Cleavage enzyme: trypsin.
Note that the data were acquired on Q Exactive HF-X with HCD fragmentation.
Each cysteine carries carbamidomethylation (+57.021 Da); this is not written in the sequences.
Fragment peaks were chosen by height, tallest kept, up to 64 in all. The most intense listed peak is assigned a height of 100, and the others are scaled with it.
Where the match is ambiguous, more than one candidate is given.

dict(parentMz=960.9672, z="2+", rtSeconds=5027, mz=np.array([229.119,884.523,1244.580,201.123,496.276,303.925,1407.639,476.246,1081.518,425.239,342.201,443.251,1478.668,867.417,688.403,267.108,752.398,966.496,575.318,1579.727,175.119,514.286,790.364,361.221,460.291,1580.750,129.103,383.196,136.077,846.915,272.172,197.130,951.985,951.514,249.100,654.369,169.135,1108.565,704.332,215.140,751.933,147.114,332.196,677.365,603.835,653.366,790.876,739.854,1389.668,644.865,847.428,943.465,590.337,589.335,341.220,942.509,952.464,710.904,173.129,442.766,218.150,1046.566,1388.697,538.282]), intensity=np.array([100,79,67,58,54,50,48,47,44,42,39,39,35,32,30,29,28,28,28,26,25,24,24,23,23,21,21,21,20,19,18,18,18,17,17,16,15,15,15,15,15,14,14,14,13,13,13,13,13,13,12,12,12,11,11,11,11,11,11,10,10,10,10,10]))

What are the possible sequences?
DLLTAYYDVDYEKNAK (high)

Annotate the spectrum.
147.114,y1
218.150,y2
332.196,y3
460.291,y4
589.335,y5
752.398,y6
867.417,y7
966.496,y8
1081.518,y9
1244.580,y10
1407.639,y11
704.332,y11²⁺
1478.668,y12
739.854,y12²⁺
1579.727,y13
790.364,y13²⁺
846.915,y14²⁺
229.119,b2
342.201,b3
443.251,b4
514.286,b5
129.103,y1-H2O
425.239,b4-H2O
496.276,b5-H2O
201.123,a2
952.464,precursor-NH3²⁺
197.130,LT-H2O internal
215.140,LT internal
136.077,immonium Y

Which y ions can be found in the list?
y1, y2, y3, y4, y5, y6, y7, y8, y9, y10, y11, y12, y13 and y14.

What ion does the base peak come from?
m/z 229.119 is b2: the first 2 residues (DL), charge 1+.

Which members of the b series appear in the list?
b2, b3, b4 and b5.